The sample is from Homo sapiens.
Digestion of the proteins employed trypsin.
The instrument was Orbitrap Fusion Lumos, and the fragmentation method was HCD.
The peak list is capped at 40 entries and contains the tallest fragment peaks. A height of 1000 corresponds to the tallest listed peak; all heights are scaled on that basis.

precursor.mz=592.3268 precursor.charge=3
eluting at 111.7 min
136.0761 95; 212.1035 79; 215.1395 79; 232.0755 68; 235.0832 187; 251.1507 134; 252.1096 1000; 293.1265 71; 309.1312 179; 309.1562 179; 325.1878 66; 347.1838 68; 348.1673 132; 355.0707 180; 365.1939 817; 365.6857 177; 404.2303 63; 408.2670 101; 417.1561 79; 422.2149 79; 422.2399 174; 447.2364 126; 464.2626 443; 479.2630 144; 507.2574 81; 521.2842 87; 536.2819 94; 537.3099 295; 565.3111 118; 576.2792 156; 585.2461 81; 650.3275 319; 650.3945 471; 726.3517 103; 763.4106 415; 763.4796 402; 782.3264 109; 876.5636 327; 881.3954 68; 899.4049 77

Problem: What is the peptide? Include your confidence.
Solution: AC[Carbamidomethyl]ANPAAGSVILLENLR[Label:13C(6)] [near certain, 99%]

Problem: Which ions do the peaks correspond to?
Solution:
| m/z | ion |
|---|---|
| 232.0755 | b2 |
| 408.2670 | y3 |
| 417.1561 | b4 |
| 537.3099 | y4 |
| 585.2461 | b6 |
| 650.3945 | y5 |
| 763.4796 | y6 |
| 782.3264 | b9-18 |
| 876.5636 | y7 |
| 881.3954 | b10-18 |
| 899.4049 | b10 |